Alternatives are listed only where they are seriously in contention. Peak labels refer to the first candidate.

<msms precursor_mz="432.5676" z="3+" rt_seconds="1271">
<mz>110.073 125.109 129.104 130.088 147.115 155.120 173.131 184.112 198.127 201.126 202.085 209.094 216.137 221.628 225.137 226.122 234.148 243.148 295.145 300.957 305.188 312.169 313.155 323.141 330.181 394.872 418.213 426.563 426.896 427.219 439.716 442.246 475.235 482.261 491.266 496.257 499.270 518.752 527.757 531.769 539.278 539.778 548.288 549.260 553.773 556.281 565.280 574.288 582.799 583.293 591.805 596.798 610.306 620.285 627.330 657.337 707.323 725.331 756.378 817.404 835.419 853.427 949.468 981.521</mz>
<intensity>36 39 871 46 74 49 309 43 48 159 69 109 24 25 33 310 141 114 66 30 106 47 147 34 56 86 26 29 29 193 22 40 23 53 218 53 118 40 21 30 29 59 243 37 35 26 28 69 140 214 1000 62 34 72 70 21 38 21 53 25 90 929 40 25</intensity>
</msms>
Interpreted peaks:
y1 +K 147.115
y2 +S 234.148
y3 +A 305.188
y4 +H 442.246
y4^2 221.628
y5 +G 499.270
y6 +Q 627.330
y7 +E 756.378
y8 +P 853.427
y8^2 427.219
y9 +K 981.521
y9^2 491.266
y10^2 +N 548.288
y11^2 +S 591.805
y11^3 394.872
b2 +LS 201.126
b9^2 496.257
y1-H2O 129.104
y1-NH3 130.088
y2-H2O 216.137
y6-NH3 610.306
y8-H2O 835.419
y8-H2O^2 418.213
y9-H2O^2 482.261
y10-H2O^2 539.278
y10-NH3^2 539.778
y11-H2O^2 582.799
y11-NH3^2 583.293
a2 173.131
precursor-H2O^3 426.563
precursor-NH3^3 426.896
int(SN) 202.085
int(NK) 243.148
int(SNK-H2O) 312.169
int(SNK) 330.181
int(PEQGHA) 620.285
immonium H 110.073
Top candidate: LSNKPEQGHASK, high
Modified residues: none | Chemical formula: C54H90N18O19 | Error: +13.9 ppm | Bond coverage: 11 of 11 | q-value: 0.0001 | Neutral mass: 1294.681 Da

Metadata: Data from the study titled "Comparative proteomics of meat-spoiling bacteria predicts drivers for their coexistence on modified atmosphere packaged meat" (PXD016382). Sample conditions: material: bacterial cells; medium: meat simulation medium; time: exponential growth phase. Digest: trypsin. For these measurements the instrument was Q Exactive HF-X and fragmentation was done by HCD.